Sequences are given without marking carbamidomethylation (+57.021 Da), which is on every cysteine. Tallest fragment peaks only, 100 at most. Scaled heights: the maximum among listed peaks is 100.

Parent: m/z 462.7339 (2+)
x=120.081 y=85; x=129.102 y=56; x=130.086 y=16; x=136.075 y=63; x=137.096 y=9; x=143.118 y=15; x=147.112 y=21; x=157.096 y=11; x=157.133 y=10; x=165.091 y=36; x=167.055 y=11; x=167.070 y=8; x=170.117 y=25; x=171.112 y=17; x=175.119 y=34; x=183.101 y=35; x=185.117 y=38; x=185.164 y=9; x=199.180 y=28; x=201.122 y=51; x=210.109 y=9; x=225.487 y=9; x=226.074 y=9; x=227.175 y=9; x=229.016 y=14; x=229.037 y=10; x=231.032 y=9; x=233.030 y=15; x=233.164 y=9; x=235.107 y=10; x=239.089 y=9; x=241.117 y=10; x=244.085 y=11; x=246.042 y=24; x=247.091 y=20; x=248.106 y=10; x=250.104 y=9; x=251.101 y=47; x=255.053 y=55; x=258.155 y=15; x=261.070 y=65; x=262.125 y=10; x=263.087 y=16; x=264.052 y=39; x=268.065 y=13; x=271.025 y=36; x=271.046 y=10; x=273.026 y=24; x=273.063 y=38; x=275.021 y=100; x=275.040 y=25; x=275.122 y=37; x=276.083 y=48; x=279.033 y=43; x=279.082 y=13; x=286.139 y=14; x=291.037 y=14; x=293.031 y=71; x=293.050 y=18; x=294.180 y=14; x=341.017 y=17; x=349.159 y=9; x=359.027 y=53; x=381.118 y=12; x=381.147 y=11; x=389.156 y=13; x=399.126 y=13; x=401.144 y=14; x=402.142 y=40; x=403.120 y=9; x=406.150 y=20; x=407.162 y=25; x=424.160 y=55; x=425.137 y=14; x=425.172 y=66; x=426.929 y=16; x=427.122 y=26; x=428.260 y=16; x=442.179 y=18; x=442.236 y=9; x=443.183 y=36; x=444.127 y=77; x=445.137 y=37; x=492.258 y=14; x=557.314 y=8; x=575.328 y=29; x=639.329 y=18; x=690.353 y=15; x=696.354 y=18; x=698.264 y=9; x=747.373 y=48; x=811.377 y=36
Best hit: IGDFGLM[Oxidation]R (90%)
PTMs: oxidation on M7 | Share of listed intensity explained: 15% | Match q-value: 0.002 | Protein match: Activated CDC42 kinase 1 (TNK2, Q07912) | Protein positions: 268-275 | Taxon: Homo sapiens | Neutral mass: 923.453 Da | Residues the ladder does not order: G5-M7
Assigned peaks:
120.081	F immonium
747.373	y_7-CH4SO
811.377	y_7
175.119	y_1
575.328	y_5-CH4SO
639.329	y_5
171.112	b_2
428.260	y_4-CH4SO
690.353	y_6-CH4SO
258.155	y_2-CH4SO
143.118	a_2
286.139	b_3
492.258	y_4

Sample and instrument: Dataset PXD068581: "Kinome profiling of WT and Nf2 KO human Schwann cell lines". Material from Homo sapiens was analysed. The sample: strain: hTERT ipn02.3 2lambda Schwann cell line; material: cultured Schwann cells; genotype: NF2 knockout; clone: NF2 knockout clone 3; medium: DMEM with 10% fetal bovine serum; extract: multiplexed kinase inhibitor bead (MIB) enrichment. Peptides were produced with trypsin as the protease. Instrument used: Q Exactive HF. Fragmentation used: HCD.